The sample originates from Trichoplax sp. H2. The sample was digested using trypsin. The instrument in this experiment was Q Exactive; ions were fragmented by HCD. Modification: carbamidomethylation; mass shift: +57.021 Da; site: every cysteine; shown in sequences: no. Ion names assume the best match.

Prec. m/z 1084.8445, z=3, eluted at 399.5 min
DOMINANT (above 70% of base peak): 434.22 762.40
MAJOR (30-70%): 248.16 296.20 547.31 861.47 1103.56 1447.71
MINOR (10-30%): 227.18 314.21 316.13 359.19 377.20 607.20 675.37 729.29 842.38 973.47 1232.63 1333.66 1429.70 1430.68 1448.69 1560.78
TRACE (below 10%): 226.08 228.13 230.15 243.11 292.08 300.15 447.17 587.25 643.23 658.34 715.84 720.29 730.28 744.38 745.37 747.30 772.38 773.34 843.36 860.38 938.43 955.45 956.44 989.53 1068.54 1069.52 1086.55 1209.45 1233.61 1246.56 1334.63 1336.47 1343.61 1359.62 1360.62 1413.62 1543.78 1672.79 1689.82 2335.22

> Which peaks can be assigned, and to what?
  248.16 y2
  377.20 y3
  434.22 y4
  547.31 y5
  675.37 y6
  762.40 y7
  861.47 y8
  989.53 y9
  1103.56 y10
  1232.63 y11
  1333.66 y12
  1447.71 y13
  1560.78 y14
  1689.82 y15
  1413.62 y24++
  227.18 b2
  314.21 b3
  973.47 b9
  1086.55 b10
  1246.56 b11
  230.15 y2-H2O
  359.19 y3-H2O
  658.34 y6-NH3
  744.38 y7-H2O
  745.37 y7-NH3
  1429.70 y13-H2O
  1430.68 y13-NH3
  715.84 y13-NH3++
  1543.78 y14-NH3
  772.38 y14-NH3++
  1672.79 y15-NH3
  296.20 b3-H2O
  955.45 b9-H2O
  956.44 b9-NH3
  1068.54 b10-H2O
  1069.52 b10-NH3
  1359.62 b12-H2O
  228.13 internal IN
  243.11 internal NQ
  292.08 internal CM
  300.15 internal IGE
  316.13 internal WE
  447.17 internal MWE
  607.20 internal CMWE

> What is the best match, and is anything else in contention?
1. IISIGEDNMICMWEINTENQVSQLGETK - very high

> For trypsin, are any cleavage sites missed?
No site was missed.

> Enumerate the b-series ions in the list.
b2, b3, b9, b10 and b11.

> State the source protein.
Lethal giant larvae homologue 2 domain-containing protein (TRIADDRAFT_31093, B3S8G3, Trichoplax adhaerens), residues 63 to 90.